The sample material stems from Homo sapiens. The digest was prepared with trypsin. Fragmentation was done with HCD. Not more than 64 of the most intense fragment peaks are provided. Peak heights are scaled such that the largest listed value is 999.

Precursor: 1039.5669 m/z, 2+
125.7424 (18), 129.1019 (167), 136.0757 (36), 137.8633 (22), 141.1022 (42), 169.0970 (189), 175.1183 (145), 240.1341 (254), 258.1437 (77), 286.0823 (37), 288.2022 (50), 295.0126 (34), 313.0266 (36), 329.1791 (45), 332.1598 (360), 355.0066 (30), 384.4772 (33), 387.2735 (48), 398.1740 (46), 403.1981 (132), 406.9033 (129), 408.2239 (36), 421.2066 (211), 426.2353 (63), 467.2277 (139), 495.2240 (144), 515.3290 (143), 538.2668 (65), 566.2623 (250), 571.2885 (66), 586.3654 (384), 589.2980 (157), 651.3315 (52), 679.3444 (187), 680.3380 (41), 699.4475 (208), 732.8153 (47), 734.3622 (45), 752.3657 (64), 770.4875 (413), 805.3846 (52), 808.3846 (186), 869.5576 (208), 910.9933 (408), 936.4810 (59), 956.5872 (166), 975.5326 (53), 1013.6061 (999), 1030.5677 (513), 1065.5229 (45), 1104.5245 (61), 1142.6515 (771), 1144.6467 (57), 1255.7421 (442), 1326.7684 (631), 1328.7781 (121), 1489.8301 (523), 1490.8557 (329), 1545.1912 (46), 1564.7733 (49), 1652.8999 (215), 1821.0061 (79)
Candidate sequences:
#1 EKPAYYALEGSVAIAGAVIR: high, 99%
Mods: none
Theoretical neutral mass: 2077.1208 Da
Bond coverage: 16 of 19
Source protein: Glycerol kinase 2 (GK2, Q14410)
Location: 311-330
Species: Homo sapiens
Neutral mass: 2077.119 Da
Stretches of unproven order: E1-K2, P3-A4, G16-A17
Ion assignments:
125.7424 18 unassigned
129.1019 167 unassigned
136.0757 36 Y immonium
137.8633 22 unassigned
141.1022 42 internal PA-CO
169.0970 189 internal PA
175.1183 145 y1+
240.1341 254 b2-H2O+
258.1437 77 b2+
286.0823 37 unassigned
288.2022 50 y2+
295.0126 34 unassigned
313.0266 36 unassigned
329.1791 45 unassigned
332.1598 360 internal PAY
355.0066 30 unassigned
384.4772 33 unassigned
387.2735 48 y3+
398.1740 46 unassigned
403.1981 132 unassigned
406.9033 129 unassigned
408.2239 36 b4-H2O+
421.2066 211 unassigned
426.2353 63 b4+
467.2277 139 unassigned
495.2240 144 internal PAYY
515.3290 143 y5+
538.2668 65 unassigned
566.2623 250 internal PAYYA
571.2885 66 b5-H2O+
586.3654 384 y6+
589.2980 157 b5+
651.3315 52 unassigned
679.3444 187 internal PAYYAL
680.3380 41 unassigned
699.4475 208 y7+
732.8153 47 unassigned
734.3622 45 unassigned
752.3657 64 b6+
770.4875 413 y8+
805.3846 52 b7-H2O+
808.3846 186 unassigned
869.5576 208 y9+
910.9933 408 y18++
936.4810 59 b8+
956.5872 166 y10+
975.5326 53 unassigned
1013.6061 999 y11+
1030.5677 513 precursor-H2O++
1065.5229 45 b9+
1104.5245 61 b10-H2O+
1142.6515 771 y12+
1144.6467 57 unassigned
1255.7421 442 y13+
1326.7684 631 y14+
1328.7781 121 unassigned
1489.8301 523 y15+
1490.8557 329 unassigned
1545.1912 46 unassigned
1564.7733 49 unassigned
1652.8999 215 y16+
1821.0061 79 y18+